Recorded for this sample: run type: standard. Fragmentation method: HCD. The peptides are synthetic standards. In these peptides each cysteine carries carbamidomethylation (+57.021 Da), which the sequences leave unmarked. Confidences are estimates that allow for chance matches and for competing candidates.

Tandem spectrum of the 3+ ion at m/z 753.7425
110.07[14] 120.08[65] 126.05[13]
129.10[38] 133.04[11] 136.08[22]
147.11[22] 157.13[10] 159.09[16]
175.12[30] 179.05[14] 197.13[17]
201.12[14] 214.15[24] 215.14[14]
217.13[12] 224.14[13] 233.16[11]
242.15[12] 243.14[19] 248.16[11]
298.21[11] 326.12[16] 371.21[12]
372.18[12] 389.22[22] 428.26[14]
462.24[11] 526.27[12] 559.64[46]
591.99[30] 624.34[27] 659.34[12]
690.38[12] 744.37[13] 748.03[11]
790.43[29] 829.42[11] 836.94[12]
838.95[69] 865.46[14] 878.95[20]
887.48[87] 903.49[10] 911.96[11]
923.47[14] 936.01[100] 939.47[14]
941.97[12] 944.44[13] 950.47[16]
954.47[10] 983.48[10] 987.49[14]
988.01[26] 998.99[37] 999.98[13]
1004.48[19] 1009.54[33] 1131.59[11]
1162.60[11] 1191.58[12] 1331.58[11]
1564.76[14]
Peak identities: y1 (175.12) | y15^2 (790.43) | y16^2 (838.95) | y17^2 (887.48) | y18^2 (936.01) | y18^3 (624.34) | y19^2 (1009.54) | b2 (242.15) | b3 (389.22) | b2-18 (224.14) | b3-18 (371.21) | a2 (214.15) | int(LT-18) (197.13) | int(SL) (201.12) | int(LT) (215.14) | imm(H) (110.07) | imm(F) (120.08) | imm(W) (159.09)
Peptide call: QLFPPPPGTSLTHALGAWRGR - high, 90%
PTMs: none | Chemical formula: C104H159N31O26 | Precursor mass error: -0.7 ppm | Explained intensity: 45% | Bonds covered: 6 of 20 | Measured neutral mass: 2258.206 Da | Order not fixed by the main ion series: Q1-L2, P7-G20